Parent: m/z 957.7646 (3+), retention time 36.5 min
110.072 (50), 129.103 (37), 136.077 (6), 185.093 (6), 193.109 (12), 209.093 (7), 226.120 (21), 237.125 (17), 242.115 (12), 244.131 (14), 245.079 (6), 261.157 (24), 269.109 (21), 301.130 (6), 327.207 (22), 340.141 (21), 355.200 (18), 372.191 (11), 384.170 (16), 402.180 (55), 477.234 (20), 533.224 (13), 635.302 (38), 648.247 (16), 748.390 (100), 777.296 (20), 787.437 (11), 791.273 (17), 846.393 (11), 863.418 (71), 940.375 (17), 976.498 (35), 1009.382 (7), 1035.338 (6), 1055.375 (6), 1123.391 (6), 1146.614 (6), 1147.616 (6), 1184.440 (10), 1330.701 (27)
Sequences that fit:
1) TYHMDEYDEDKNPSGIIN[+0.9840]LGTSENK - near certain, 99%
Modified residues: deamidation on N18 | Formula: C121H183N31O48S | Theoretical neutral mass: 2870.2552 Da | Precursor mass error: +5.8 ppm | Explained intensity: 84% | Bond coverage: 15 of 24 | Source protein: 1-aminocyclopropane-1-carboxylate synthase-like protein 1 (ACCS, Q96QU6) | Residues: 83-107 | Measured neutral mass: 2870.272 Da | Residues whose order the peaks leave open: T1-H3, D10-N12, P13-S14, G15-I16, G20-T21, S22-E23, N24-K25
Peaks accounted for: [(110.072, "immonium H"), (129.103, "y_1-H2O"), (136.077, "immonium Y"), (185.093, "internal PS"), (237.125, "a_2"), (242.115, "internal PSG"), (244.131, "y_2-NH3"), (245.079, "internal DE"), (261.157, "y_2"), (269.109, "internal HM"), (301.130, "internal YH"), (355.200, "internal PSGI"), (372.191, "y_3-H2O"), (384.170, "b_3-H2O"), (402.180, "b_3"), (477.234, "y_4"), (533.224, "b_4"), (635.302, "y_6"), (648.247, "b_5"), (748.390, "y_7"), (777.296, "b_6"), (846.393, "y_8-NH3"), (863.418, "y_8"), (940.375, "b_7"), (976.498, "y_9"), (1055.375, "b_8"), (1146.614, "y_11"), (1147.616, "y_11 13C"), (1184.440, "b_9"), (1330.701, "y_13")]

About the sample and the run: The sample is from Homo sapiens. Proteins were cut into peptides with trypsin. Fragmentation mode: HCD.